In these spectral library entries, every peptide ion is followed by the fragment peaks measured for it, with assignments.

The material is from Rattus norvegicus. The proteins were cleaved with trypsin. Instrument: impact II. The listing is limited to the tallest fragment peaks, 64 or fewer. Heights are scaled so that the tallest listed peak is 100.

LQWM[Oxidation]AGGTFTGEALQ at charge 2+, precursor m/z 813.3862
191.071 17
201.115 17
242.142 34
253.095 21
258.108 30 internal-GEA
260.163 63 y2
323.205 23
326.154 18
328.206 21
334.129 38
341.132 25
351.144 23
398.183 24
406.173 25
428.223 100 b3
471.261 28
475.732 18
518.244 31
546.278 41
550.284 16
555.243 21
572.226 30
575.261 60 b4
577.279 42
579.332 22
600.329 21
646.312 68 b5
659.268 20
663.327 26
668.500 21
685.261 31
693.319 18
703.291 32
735.692 22
754.354 18
761.380 18
797.392 22 b8-CH4SO
806.318 17
815.410 21
823.364 16
829.029 17
861.396 42 b8
867.342 21
880.436 18
893.410 22
899.452 28
938.341 23
962.464 46 y10-H2O
971.412 37
991.440 45 b9-NH3
996.411 24
1009.443 33
1011.451 31
1047.527 41
1079.457 22
1090.929 16
1099.497 30
1109.526 23 b10
1117.526 17
1180.522 23 y12-H2O
1234.534 23
1295.565 17 b12
1448.733 18
2089.908 21
Match confidence: 0.98

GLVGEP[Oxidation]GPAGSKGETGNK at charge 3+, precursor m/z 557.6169
171.113 2 b2
227.140 1
270.182 2 b3
286.143 2 internal-VGE
318.178 1 y3
327.203 1 b4
329.187 1
419.224 2 y4
428.251 3 a5
449.300 1
456.243 1 b5
487.206 1
514.757 1 y11-NH3 2+
599.294 1 y13-H2O 2+
605.286 3 y6
611.321 2
713.346 2
733.385 1 y7
751.871 2
797.376 1
820.426 1 y8
877.442 6 y9
948.481 3 y10
1045.538 14 y11
1069.498 2
1102.567 9 y12
1179.565 1
1198.574 6 y13-NH3
1215.603 100 y13
1326.629 7 y14-H2O
1344.636 4 y14
1383.648 4 y15-H2O
1401.722 38
1500.732 17 y16
1654.834 2
1821.144 2
1826.831 1
Match confidence: 0.90